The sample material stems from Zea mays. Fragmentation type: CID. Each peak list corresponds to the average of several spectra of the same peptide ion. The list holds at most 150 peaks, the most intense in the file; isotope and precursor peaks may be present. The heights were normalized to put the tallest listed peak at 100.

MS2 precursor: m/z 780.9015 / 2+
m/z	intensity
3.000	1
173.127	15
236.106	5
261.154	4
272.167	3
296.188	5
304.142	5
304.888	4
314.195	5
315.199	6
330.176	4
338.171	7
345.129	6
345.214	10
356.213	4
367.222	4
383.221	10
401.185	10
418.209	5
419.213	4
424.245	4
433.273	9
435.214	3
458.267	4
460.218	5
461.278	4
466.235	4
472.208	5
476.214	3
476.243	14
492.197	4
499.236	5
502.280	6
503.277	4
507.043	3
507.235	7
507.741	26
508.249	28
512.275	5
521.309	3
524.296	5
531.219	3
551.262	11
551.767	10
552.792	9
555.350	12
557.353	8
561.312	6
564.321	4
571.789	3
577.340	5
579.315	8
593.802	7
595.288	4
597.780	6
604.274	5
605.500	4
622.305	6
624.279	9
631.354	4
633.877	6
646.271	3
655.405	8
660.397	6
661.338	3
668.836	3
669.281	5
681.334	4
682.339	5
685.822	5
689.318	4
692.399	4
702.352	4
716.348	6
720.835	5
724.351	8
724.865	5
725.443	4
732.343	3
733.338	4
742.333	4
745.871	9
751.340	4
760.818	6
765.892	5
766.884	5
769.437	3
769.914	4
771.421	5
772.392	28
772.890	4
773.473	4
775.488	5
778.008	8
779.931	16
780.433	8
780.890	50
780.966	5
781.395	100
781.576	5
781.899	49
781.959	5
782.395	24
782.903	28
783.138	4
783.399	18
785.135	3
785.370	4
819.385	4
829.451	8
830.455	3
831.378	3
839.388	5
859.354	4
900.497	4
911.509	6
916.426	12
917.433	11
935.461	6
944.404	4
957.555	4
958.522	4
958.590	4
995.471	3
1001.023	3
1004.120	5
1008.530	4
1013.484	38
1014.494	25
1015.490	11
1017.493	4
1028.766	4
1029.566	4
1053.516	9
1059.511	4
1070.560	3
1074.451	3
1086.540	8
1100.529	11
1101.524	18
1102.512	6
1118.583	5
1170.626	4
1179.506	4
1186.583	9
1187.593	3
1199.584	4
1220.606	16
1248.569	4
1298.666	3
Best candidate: ISLFSPPSHSWFR, confident, 99%
Mods: none; Calculated mass: 1559.7885 Da; Intensity explained: 28%; Bonds covered: 9 of 12
Annotated peaks:
* 173.127 = a2
* 296.188 = b3-H2O
* 314.195 = b3
* 401.185 = y6-H2O²⁺
* 433.273 = a4
* 435.214 = internal SLFS
* 461.278 = b4
* 507.235 = y8²⁺
* 508.249 = y3
* 595.288 = y4
* 624.279 = y10²⁺
* 724.351 = y12²⁺
* 724.865 = y12²⁺ iso1
* 732.343 = y5
* 772.392 = parent-NH3²⁺
* 772.890 = parent-NH3²⁺ iso1
* 780.890 = parent²⁺
* 819.385 = y6
* 829.451 = b8
* 830.455 = b8 iso1
* 916.426 = y7
* 917.433 = y7 iso1
* 995.471 = y8-H2O
* 1013.484 = y8
* 1014.494 = y8 iso1
* 1015.490 = y8 iso2
* 1053.516 = b10
* 1100.529 = y9